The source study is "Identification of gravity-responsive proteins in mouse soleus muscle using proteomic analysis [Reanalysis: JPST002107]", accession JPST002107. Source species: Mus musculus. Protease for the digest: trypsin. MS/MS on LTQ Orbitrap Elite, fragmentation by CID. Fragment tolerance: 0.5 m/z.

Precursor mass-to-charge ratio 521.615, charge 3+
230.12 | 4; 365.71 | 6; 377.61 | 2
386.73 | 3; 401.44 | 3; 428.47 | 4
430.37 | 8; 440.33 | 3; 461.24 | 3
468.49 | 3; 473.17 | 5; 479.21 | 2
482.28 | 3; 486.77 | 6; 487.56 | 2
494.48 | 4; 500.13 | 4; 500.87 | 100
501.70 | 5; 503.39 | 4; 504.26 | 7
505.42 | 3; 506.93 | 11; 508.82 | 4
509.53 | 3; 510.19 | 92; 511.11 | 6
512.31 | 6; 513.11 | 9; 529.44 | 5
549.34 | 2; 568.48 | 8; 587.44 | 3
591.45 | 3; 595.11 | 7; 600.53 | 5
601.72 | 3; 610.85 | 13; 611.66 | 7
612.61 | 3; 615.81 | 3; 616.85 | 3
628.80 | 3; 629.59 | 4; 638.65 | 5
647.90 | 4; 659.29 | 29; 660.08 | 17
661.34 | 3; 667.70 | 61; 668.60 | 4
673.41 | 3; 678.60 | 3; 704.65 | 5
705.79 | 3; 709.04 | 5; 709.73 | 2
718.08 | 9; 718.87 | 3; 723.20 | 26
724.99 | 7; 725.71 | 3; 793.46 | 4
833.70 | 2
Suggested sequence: (cam)-ATIERDGYAQILR
Assignment confidence: very likely, 85%
Modified residues: carbamidomethylation on the N-terminus | Bond coverage: 4 of 12 | Protein: Aconitate hydratase, mitochondrial (Aco2, Q99KI0) | Residues: 425-437 | Observed mass: 1561.823 Da | Order not fixed by the main ion series: E4-A9, Q10-R13
Assigned peaks: 230.12 = b2, 529.44 = y4, 610.85 = y10 2+, 667.70 = y11 2+, 718.08 = y12 2+